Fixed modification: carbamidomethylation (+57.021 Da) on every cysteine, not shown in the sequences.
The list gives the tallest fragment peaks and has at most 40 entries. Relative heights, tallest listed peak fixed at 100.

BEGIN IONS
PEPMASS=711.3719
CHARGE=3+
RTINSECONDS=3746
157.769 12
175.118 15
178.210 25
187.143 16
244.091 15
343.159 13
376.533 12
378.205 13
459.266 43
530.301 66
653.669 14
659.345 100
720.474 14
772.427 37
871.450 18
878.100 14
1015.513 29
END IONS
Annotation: 175.12 (y1 +R) | 459.27 (y4 +GQV) | 530.30 (y5 +A) | 659.35 (y6 +E) | 772.43 (y7 +I) | 1015.51 (y9 +DQ) | 871.45 (b10) | 378.21 (y7-17^2+) | 244.09 (internal DQ) | 343.16 (internal VDQ)
Likeliest peptide: IAAGTTGLGEFVDQIEAGQVR - high
Molecular formula: C92H150N26O32 | Monoisotopic mass: 2131.0909 Da | Intensity explained: 77% | Backbone bonds with an ion: 7 of 20 | Measured neutral mass: 2131.094 Da | Residues the ladder does not order: I1-E10, F11-V12, D13-Q14, G18-V20

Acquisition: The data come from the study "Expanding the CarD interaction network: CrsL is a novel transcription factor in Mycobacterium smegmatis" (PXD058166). The analysed material came from Mycolicibacterium smegmatis. Sample details: material: cells; genotype: CarD-FLAG; treatment: anhydrotetracycline induction; dose: 1 ng/mL anhydrotetracycline; time: exponential phase (6 h); medium: Middlebrook 7H9 with 0.2% glycerol and 0.05% Tween 80; extract: anti-FLAG immunoprecipitation eluate. Digest: trypsin. Fragmentation was carried out by HCD, with Orbitrap Fusion Lumos as the instrument.